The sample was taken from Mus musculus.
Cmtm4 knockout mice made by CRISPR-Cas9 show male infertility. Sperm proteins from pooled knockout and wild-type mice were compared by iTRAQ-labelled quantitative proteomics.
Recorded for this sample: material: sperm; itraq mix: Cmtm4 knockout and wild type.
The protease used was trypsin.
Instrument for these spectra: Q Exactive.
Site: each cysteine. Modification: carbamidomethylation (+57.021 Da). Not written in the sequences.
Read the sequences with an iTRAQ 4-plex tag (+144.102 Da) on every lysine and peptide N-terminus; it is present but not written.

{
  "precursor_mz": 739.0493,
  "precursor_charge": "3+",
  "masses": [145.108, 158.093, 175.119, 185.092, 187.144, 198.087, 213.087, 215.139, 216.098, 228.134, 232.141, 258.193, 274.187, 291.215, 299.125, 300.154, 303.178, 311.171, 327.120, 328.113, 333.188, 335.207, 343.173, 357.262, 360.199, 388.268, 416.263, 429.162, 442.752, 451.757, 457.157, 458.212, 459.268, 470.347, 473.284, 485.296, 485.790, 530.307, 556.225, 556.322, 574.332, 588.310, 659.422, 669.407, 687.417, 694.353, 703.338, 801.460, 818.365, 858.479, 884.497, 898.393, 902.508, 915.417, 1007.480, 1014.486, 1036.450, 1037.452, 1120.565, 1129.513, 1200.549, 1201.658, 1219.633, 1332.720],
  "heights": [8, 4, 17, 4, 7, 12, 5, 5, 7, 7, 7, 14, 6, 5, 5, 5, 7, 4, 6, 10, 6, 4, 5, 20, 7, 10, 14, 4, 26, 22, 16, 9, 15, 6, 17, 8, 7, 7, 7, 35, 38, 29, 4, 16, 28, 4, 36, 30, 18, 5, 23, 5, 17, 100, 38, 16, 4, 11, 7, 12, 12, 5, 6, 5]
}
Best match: ASLGTLNTLADVPDDEVQGR (high)
Modifications: only the fixed ones
Elemental formula: C90[13C]3H155N26[15N]O35
Precursor error: +0.5 ppm
Backbone bonds with an ion: 18 of 19
Protein: Beta-1,4 N-acetylgalactosaminyltransferase 2 (B4galnt2, Q09199)
Protein's organism: Mus musculus
Observed mass: 2214.126 Da
Residues the ladder does not order: A1-S2
Labelled peaks: tag ion = 145.108; y1-NH3 = 158.093; y1 = 175.119; internal-PD-CO = 185.092; internal-TL-CO = 187.144; internal-NT-H2O = 198.087; internal-PD = 213.087; internal-TL = 215.139; internal-NT = 216.098; internal-LN = 228.134; y2 = 232.141; internal-LAD = 300.154; b2 = 303.178; internal-PDD = 328.113; y3-NH3 = 343.173; y3 = 360.199; a3 = 388.268; b3 = 416.263; internal-PDDE = 457.157; y8++ = 458.212; y4 = 459.268; b4 = 473.284; internal-PDDEV = 556.225; b5-H2O = 556.322; b5 = 574.332; y5 = 588.310; a6 = 659.422; b6-H2O = 669.407; b6 = 687.417; y6 = 703.338; b7 = 801.460; y7 = 818.365; b8-H2O = 884.497; y8-NH3 = 898.393; b8 = 902.508; y8 = 915.417; y9 = 1014.486; y10 = 1129.513; y11 = 1200.549; b11 = 1201.658